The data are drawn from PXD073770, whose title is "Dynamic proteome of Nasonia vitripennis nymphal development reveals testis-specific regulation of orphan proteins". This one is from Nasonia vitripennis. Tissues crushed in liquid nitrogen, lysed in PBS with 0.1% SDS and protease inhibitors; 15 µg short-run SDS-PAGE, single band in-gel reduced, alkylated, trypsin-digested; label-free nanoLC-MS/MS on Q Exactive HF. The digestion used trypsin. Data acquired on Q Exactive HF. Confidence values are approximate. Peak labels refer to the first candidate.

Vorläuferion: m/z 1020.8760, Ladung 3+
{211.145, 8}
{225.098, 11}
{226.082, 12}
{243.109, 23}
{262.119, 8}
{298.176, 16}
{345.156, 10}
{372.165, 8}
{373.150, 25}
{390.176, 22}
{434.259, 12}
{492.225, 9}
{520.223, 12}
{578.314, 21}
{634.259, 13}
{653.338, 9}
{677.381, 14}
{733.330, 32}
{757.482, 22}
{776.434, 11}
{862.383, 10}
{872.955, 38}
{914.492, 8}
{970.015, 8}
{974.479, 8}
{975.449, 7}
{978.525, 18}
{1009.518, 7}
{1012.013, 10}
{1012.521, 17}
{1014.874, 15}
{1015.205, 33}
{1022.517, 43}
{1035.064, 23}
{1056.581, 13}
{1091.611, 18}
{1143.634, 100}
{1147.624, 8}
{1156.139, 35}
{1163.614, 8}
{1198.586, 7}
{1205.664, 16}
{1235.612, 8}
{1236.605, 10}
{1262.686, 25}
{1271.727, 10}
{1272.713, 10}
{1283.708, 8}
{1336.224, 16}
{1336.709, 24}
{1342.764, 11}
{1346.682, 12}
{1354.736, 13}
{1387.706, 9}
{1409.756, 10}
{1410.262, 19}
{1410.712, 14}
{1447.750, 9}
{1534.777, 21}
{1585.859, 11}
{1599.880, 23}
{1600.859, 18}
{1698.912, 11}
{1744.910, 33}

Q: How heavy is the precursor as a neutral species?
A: It is 3059.606 Da, since (m/z − 1.00728) × 3 gives that value.

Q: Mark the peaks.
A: 225.098 is b2-H2O, 226.082 is b2-NH3, 243.109 is b2, 262.119 is NF internal, 372.165 is b3-H2O, 373.150 is b3-NH3, 390.176 is b3, 520.223 is b4-NH3, 578.314 is y6, 634.259 is b5-NH3, 677.381 is y7, 733.330 is b6-NH3, 862.383 is b7-NH3, 914.492 is y18 2+, 970.015 is y19-NH3 2+, 974.479 is b8-H2O, 975.449 is b8-NH3, 978.525 is y19 2+, 1014.874 is precursor-H2O 3+, 1015.205 is precursor-NH3 3+, 1035.064 is y20 2+, 1091.611 is y21 2+, 1143.634 is y12, 1147.624 is y22-NH3 2+, 1156.139 is y22 2+, 1205.664 is y23 2+, 1262.686 is y24 2+, 1271.727 is y13, 1336.224 is y25 2+, 1342.764 is y14, 1409.756 is y26 2+, 1410.262 is y26 2+ isotope, 1585.859 is y16, 1698.912 is y17

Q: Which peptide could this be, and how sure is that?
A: QNFFNVELLQELNEAKPGNVVVGTSSVK
Chance of being right: 0.99

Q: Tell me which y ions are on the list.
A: y6, y7, y12, y13, y14, y16, y17, y18, y19, y20, y21, y22, y23, y24, y25 and y26.

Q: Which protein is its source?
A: Serpin domain-containing protein (A0A7M7H4H3), residues 453 to 480.